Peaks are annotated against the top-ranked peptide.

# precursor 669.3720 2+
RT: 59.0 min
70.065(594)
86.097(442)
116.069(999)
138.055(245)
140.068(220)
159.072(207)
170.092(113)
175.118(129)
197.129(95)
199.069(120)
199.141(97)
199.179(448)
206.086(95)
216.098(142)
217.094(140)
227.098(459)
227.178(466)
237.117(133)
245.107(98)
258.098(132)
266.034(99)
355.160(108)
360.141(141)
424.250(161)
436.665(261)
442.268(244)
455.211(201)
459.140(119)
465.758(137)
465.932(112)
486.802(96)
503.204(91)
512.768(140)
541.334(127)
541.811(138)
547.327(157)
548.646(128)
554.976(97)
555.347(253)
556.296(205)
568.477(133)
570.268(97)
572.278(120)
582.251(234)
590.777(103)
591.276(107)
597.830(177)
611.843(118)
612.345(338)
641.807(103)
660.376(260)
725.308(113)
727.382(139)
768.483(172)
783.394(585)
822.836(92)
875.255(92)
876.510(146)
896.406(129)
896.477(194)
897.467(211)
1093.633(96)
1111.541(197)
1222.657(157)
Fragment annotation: 116.069 y1 | 360.141 y3 | 570.268 y5 | 783.394 y7 | 896.477 y8 | 512.768 y9^2 | 556.296 y10^2 | 227.178 b2 | 442.268 b4 | 555.347 b5 | 768.483 b7 | 1093.633 b10 | 547.327 b10^2 | 1222.657 b11 | 611.843 b11^2 | 227.098 y2-H2O | 455.211 y4-H2O | 424.250 b4-H2O | 199.179 a2 | 660.376 precursor-H2O^2 | 216.098 internal SQ | 70.065 Imm-P | 86.097 Imm-L/I
Proposed sequence: LLSQIGRPIDEP
Probability: 0.99
Calculated mass: 1336.7351 Da
Mass error: -4.2 ppm
Explained intensity: 54%
Measured neutral mass: 1336.729 Da
Peptide ends: one end was not made by the enzyme
Order not fixed by the main ion series: G6-R7, P8-I9

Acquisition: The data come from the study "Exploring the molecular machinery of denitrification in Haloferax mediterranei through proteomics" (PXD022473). The sample comes from Haloferax mediterranei ATCC 33500. The study characterises the membrane proteome of the haloarchaeon Haloferax mediterranei grown anaerobically with nitrate (denitrifying conditions). Membranes were solubilised with Triton X-100 into micelles, which were enriched for denitrification enzymes by two anion-exchange chromatography steps, and the crude extract and eluates were analysed by LC-MS/MS. Sample conditions: strain: R-4 (ATCC 33500); material: membrane fraction (detergent micelles); genotype: wild type; treatment: anaerobic with 50 mM nitrate (denitrifying); time: 6 days anaerobic incubation; medium: 20% salt water with 0.5% yeast extract; extract: Triton X-100 solubilised membrane proteins; method: reversed-phase peptide LC, positive ESI QTOF, Auto MS/MS. Protein digestion was performed with trypsin. Ion dissociation was performed by CID.